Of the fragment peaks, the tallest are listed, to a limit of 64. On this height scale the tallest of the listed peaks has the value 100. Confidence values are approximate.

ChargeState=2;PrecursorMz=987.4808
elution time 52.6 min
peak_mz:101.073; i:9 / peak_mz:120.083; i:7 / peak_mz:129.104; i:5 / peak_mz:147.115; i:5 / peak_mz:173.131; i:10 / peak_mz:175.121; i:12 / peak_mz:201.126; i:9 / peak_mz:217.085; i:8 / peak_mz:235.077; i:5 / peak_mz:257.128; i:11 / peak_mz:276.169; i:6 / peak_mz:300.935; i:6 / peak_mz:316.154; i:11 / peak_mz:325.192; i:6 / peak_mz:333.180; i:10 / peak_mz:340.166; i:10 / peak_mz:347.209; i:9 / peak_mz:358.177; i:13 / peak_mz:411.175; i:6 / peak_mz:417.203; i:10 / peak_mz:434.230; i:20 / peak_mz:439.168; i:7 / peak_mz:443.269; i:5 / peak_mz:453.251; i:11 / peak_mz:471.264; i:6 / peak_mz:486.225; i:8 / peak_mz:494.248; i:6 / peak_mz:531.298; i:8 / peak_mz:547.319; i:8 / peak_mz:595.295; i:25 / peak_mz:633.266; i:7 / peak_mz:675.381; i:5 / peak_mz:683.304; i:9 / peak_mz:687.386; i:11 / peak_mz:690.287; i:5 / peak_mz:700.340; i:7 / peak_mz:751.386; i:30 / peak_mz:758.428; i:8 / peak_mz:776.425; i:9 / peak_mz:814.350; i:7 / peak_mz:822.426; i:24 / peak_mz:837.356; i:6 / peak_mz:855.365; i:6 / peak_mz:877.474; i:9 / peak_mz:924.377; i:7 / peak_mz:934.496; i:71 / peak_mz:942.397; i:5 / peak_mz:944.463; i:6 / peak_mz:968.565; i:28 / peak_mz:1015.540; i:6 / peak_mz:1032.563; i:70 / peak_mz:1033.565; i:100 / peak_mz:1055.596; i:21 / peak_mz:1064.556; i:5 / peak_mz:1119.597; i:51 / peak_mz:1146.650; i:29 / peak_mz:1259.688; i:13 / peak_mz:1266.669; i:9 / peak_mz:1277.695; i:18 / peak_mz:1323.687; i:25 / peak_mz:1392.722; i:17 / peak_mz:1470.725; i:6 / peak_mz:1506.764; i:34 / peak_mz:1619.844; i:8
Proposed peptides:
1. SLDTSM[+15.9949]GFSPLAGVTM[+15.9949]ATR (confident, 99%)
Formula: C82H136N22O30S2
Mass error: +12.0 ppm
Backbone bonds with an ion: 15 of 18
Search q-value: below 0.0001
Peak identities: imm. F = 120.083, a(2) = 173.131, y(1) = 175.121, b(2) = 201.126, y(2) = 276.169, b(3) = 316.154, y(3) = 347.209, b(4) = 417.203, int. SM[+15.9949]GF = 439.168, b(5)-H2O = 486.225, y(4) = 494.248, y(5)-CH4SO = 531.298, y(5) = 595.295, b(6)-H2O = 633.266, y(7)-CH4SO = 687.386, b(7)-H2O = 690.287, y(7) = 751.386, y(8)-CH4SO = 758.428, y(8) = 822.426, b(8)-H2O = 837.356, b(8) = 855.365, b(9) = 942.397, y(10)-CH4SO = 968.565, y(10)-NH3 = 1015.540, y(10) = 1032.563, y(11)-CH4SO = 1055.596, y(11) = 1119.597, y(13)-CH4SO = 1259.688, y(12) = 1266.669, y(13) = 1323.687, y(14) = 1470.725

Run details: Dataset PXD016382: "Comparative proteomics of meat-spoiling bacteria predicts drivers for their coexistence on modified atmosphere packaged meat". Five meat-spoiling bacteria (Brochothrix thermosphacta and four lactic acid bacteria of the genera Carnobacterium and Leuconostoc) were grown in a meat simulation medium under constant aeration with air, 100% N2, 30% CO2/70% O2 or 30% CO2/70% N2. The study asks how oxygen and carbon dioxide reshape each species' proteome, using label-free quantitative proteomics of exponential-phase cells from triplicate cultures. Conditions of this sample: material: bacterial cells; medium: meat simulation medium; time: exponential growth phase. The protein sample was treated with trypsin for digestion. The peptide ions were fragmented by HCD; the mass spectrometer was Q Exactive HF-X.